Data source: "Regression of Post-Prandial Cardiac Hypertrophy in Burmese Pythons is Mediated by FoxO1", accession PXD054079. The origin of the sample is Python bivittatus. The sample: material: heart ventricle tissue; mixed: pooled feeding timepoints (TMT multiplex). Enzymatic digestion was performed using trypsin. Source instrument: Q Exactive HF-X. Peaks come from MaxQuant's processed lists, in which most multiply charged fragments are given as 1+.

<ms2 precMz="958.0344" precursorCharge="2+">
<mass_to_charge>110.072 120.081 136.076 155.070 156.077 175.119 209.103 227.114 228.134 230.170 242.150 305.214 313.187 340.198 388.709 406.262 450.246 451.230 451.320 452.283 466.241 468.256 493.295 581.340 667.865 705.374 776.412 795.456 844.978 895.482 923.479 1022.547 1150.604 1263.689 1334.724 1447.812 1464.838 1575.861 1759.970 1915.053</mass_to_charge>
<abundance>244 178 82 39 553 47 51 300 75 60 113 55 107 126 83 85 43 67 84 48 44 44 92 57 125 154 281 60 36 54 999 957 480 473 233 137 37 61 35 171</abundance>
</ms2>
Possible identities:
- [+304.2071]-TSPDAFVQLALQLAH (confidence 0.99)
Modifications: a TMTpro tag on the N-terminus | Formula: C81[13C]7H140N20[15N]2O25 | Precursor mass error: +0.4 ppm | Cleavages seen: 13 of 14 | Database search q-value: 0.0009 | Protein: carnitine O-palmitoyltransferase (CPT1A, A0A9F2NW65) | Position in protein: 564-578 | Species: Python bivittatus | Termini: one end was not made by the enzyme | Order not fixed by the main ion series: P3-D4
Peaks accounted for: [(110.072, "H immonium"), (120.081, "F immonium"), (156.077, "y(1)"), (209.103, "y(2)-H2O"), (227.114, "y(2)"), (228.134, "internal-VQ"), (242.150, "internal-QL"), (305.214, "whole tag"), (313.187, "internal-QLA"), (340.198, "y(3)"), (406.262, "b(1)"), (450.246, "y(4)-H2O"), (451.230, "y(4)-NH3"), (468.256, "y(4)"), (493.295, "b(2)"), (581.340, "y(5)"), (705.374, "b(4)"), (776.412, "b(5)"), (895.482, "a(6)"), (923.479, "b(6)"), (1022.547, "b(7)"), (1150.604, "b(8)"), (1263.689, "b(9)"), (1334.724, "b(10)"), (1447.812, "b(11)"), (1575.861, "b(12)"), (1915.053, "p")]